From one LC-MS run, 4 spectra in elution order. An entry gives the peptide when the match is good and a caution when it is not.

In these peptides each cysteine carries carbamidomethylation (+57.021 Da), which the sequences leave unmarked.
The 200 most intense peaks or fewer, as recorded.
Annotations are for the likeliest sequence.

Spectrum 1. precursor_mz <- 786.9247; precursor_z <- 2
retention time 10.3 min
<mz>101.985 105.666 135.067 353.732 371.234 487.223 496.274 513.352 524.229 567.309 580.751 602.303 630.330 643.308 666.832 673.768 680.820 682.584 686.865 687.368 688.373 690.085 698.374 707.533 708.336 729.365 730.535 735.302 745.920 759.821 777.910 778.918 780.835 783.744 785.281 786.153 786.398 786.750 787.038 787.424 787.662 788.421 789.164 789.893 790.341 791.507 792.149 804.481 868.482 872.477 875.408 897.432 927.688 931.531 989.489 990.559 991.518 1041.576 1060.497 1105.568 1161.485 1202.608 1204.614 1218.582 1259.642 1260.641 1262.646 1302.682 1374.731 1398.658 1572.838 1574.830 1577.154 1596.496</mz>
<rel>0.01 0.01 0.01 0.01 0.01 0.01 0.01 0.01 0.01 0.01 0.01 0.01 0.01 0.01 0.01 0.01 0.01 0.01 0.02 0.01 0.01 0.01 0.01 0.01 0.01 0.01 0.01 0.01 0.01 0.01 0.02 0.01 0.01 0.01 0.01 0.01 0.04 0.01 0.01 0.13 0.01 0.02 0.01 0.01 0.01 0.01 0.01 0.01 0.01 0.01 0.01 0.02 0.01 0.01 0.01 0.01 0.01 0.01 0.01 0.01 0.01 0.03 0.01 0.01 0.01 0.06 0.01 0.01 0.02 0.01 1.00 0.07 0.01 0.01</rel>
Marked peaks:
y4	513.352
y6	804.481
y9	1105.568
y10	1202.608
y11	1259.642
y12 2+	686.865
b9	897.432
b10	1060.497
precursor	1572.838
y12 2+ isotope	687.368
Likeliest peptide: SLIGPDGEQYKLPR (confidence 0.90)
Mass error: +2.6 ppm
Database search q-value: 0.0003
Order not fixed by the main ion series: S1-L2, D6-E8, K11-R14

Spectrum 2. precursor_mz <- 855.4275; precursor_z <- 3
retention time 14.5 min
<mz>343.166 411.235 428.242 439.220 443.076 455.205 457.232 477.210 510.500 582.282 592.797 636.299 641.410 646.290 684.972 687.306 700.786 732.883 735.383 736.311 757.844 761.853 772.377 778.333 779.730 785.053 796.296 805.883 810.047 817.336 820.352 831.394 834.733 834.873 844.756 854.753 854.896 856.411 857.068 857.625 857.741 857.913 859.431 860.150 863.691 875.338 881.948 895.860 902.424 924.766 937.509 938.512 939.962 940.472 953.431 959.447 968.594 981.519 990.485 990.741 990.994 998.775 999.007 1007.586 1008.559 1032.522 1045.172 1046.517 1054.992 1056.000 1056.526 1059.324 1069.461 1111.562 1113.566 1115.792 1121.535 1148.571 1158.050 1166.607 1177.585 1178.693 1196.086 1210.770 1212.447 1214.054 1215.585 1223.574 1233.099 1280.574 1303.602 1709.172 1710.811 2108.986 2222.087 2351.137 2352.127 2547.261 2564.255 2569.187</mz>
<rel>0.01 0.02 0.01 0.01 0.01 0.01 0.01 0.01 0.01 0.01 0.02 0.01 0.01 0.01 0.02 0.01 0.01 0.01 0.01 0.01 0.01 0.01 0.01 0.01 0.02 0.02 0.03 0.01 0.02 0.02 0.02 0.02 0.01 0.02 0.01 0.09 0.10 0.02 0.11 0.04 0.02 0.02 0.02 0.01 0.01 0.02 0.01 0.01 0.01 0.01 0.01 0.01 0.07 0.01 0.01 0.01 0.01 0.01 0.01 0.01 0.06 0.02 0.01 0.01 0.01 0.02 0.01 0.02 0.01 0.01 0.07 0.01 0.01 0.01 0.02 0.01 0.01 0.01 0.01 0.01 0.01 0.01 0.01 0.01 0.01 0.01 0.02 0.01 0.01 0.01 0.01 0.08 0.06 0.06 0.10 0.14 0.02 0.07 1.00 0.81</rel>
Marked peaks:
y16 2+	939.962
y17 2+	990.485
y18	2108.986
y19	2222.087
y20	2351.137
y21 2+	1233.099
y9-NH3	1046.517
b4-NH3	439.220
b7-H2O	831.394
precursor	2564.255
y16 2+ isotope	940.472
y20 isotope	2352.127
Likeliest peptide: VNEIETYMDGVHLICTTAKVDR (confidence 0.60); else another sequence or form (confidence 0.40)

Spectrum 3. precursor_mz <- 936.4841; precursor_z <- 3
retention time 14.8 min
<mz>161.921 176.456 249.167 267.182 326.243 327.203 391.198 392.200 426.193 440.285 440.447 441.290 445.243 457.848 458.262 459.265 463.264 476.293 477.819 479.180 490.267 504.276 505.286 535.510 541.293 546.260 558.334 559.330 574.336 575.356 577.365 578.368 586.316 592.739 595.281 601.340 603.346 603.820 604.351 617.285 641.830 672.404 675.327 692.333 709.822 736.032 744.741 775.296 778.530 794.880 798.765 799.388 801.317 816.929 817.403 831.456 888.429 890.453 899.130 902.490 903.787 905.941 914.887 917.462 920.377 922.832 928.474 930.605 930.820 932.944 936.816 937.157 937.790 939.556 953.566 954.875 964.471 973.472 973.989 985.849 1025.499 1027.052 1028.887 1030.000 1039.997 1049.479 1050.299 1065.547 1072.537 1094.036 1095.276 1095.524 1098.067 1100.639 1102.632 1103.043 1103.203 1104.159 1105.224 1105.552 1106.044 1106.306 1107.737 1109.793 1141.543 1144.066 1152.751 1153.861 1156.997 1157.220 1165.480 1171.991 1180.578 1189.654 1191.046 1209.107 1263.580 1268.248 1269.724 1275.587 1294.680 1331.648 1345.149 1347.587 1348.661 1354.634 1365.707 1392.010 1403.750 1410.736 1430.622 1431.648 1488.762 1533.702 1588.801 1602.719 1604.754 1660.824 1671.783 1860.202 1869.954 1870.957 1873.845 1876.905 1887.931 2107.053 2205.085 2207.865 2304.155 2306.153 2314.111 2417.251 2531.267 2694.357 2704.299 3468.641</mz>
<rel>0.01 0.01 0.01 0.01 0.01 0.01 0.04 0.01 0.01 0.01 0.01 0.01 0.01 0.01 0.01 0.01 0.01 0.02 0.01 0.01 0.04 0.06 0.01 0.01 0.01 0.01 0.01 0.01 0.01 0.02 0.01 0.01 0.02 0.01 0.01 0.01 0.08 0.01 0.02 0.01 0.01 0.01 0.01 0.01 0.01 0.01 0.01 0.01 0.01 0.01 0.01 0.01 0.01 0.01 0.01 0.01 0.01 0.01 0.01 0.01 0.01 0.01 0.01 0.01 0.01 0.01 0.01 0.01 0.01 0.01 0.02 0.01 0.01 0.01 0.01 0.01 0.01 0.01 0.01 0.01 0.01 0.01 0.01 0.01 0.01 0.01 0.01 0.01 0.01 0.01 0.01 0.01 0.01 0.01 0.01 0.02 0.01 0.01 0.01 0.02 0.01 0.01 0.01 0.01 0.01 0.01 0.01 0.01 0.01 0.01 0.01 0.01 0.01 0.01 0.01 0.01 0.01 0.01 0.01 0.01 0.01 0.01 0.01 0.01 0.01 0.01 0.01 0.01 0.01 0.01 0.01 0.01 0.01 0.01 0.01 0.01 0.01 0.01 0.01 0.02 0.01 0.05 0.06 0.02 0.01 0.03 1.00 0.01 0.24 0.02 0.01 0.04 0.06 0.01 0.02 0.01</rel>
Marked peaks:
y7	831.456
y8	902.490
y9	1065.547
y10	1180.578
y14	1588.801
y17	1887.931
y21	2304.155
y22	2417.251
y22 2+	1209.107
y23	2531.267
y24	2694.357
b3	391.198
b4	504.276
b5	603.346
b20	2205.085
b20 2+	1103.043
y17-H2O	1869.954
y18-NH3 2+	964.471
y21-NH3 2+	1144.066
b5-NH3	586.316
b20-H2O 2+	1094.036
a5	575.356
precursor-NH3 3+	930.820
NIV internal	327.203
YNIV internal	490.267
b3 isotope	392.200
b5 isotope	604.351
Likeliest peptide: LYNIVPYGIDATGHIDYADLEKQAK (confidence 0.60); else another sequence or form (confidence 0.40)

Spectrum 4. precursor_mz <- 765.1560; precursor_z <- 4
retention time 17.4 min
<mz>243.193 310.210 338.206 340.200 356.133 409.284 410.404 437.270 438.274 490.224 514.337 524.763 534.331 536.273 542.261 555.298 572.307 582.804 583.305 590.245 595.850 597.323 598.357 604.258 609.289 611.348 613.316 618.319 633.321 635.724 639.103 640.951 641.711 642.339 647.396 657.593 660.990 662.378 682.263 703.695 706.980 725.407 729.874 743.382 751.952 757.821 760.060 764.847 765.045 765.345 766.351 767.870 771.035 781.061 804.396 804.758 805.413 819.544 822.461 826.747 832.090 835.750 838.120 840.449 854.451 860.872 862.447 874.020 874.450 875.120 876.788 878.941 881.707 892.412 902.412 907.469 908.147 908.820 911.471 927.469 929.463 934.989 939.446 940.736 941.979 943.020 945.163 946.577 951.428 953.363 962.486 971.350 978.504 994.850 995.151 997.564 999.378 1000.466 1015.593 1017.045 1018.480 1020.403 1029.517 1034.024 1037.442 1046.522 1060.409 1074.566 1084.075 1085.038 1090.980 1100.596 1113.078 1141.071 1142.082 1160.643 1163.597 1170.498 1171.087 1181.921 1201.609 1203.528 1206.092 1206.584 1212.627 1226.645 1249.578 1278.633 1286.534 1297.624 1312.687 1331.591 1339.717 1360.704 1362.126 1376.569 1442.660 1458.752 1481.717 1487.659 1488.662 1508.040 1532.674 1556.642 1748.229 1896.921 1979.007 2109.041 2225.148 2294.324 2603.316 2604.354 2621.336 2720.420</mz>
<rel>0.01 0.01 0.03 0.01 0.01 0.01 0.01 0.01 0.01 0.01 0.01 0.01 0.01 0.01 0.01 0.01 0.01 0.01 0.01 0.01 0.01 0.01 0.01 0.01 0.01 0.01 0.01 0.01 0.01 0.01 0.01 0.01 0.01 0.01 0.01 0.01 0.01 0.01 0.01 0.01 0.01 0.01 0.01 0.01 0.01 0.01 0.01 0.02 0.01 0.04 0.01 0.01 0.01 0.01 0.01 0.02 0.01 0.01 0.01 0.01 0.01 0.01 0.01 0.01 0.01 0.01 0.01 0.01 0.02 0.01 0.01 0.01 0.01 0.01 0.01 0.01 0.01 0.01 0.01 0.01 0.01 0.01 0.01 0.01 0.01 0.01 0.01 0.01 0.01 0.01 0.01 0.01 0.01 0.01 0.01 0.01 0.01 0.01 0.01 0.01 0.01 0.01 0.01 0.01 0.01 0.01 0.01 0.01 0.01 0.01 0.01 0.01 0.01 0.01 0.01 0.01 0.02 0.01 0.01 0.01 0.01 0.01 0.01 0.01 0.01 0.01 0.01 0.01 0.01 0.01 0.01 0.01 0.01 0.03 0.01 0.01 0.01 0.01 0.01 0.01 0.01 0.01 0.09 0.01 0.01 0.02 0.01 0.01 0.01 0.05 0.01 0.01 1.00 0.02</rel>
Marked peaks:
y8	840.449
y10	1163.597
y11	1278.633
y17	1896.921
y20	2225.148
y20 2+	1113.078
y22 2+	1206.092
y22 3+	804.396
y24	2621.336
y24 3+	874.450
y25	2720.420
y25 2+	1360.704
y25 3+	907.469
y26 3+	945.163
b3	338.206
b5	534.331
y24-H2O	2603.316
a3	310.210
PLADSL internal	597.323
y22 2+ isotope	1206.584
Likeliest peptide: (pyro)-QLIVPLADSLKPGTYTVDWHVVSVDGHK (confidence 0.60); else another sequence or form (confidence 0.40)

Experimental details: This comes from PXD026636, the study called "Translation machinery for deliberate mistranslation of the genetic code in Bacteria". The analysed material came from Escherichia coli. Recorded for this sample: material: affinity-purified GFP-mCherry reporter protein; extract: trypsin and chymotrypsin digest. The protease used was trypsin. Data acquired on timsTOF Pro.